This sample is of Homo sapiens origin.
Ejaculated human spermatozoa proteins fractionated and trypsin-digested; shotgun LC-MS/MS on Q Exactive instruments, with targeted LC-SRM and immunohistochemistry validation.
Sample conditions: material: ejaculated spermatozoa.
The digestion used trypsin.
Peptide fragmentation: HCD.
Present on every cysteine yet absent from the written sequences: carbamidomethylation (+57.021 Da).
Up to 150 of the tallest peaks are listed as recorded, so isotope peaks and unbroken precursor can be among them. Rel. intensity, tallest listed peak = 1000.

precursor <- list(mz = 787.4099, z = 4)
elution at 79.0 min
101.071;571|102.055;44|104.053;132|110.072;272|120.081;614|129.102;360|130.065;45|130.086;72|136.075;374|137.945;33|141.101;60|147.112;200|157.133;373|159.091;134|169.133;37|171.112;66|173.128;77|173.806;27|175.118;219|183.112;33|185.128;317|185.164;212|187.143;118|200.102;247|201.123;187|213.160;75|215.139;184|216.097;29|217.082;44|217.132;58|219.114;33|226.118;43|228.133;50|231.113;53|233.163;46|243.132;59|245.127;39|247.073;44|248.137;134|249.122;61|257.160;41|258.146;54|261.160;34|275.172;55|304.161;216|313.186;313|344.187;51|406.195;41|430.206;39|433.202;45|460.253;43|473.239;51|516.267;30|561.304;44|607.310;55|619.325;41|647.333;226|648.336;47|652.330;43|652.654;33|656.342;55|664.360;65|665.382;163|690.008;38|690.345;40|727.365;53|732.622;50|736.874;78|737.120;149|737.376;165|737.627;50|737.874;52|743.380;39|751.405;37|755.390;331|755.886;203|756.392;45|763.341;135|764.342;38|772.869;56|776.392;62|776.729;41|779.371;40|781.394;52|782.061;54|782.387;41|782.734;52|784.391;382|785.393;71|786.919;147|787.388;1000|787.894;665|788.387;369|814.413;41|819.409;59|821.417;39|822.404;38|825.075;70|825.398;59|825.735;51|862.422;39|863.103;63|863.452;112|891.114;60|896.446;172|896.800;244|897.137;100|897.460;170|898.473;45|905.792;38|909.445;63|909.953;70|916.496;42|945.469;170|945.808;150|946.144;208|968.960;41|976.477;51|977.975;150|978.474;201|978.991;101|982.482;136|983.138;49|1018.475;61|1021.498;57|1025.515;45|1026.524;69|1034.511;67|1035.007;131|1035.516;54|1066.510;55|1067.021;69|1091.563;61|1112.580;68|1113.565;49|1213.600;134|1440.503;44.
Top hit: LAQFTIEYLLHSQEFLTSQLHTLEER (near certain)
Chemical formula: C143H220N36O44 | Mass error: +0.7 ppm | Organism: Homo sapiens | Stretches of unproven order: L1-A2, Y8-L9, S12-E14, F15-L16, S18-L20, T22-L23
Peak annotations: 101.071: imm. Q, 102.055: imm. E, 110.072: imm. H, 120.081: imm. F, 136.075: imm. Y, 157.133: a(2), 175.118: y(1), 185.128: b(2), 187.143: int. TI-CO, 200.102: int. AQ, 215.139: int. TI, 216.097: int. SQ, 231.113: int. FT-H2O, 233.163: int. FL-CO, 243.132: int. IE, 249.122: int. FT, 261.160: int. FL, 304.161: y(2), 313.186: b(3), 406.195: int. IEY, 433.202: y(3), 460.253: b(4), 561.304: b(5), 607.310: y(10) 2+, 647.333: y(5), 648.336: y(5) isotope, 652.330: y(16) 3+, 656.342: b(11)-H2O 2+, 690.008: y(17) 3+, 690.345: y(17) 3+ isotope, 737.376: y(12) 2+, 737.874: y(12) 2+ isotope, 782.061: y(19) 3+, 784.391: y(6), 785.393: y(6) isotope, 825.075: y(20) 3+, 896.446: y(22) 3+, 909.445: y(15) 2+, 909.953: y(15) 2+ isotope, 945.469: y(23) 3+, 945.808: y(23) 3+ isotope, 946.144: y(23) 3+ 2nd isotope, 968.960: y(16)-H2O 2+, 977.975: y(16) 2+, 978.474: y(16) 2+ isotope, 1025.515: y(17)-H2O 2+, 1034.511: y(17) 2+, 1035.007: y(17) 2+ isotope, 1035.516: y(17) 2+ 2nd isotope, 1112.580: y(9), 1213.600: y(10)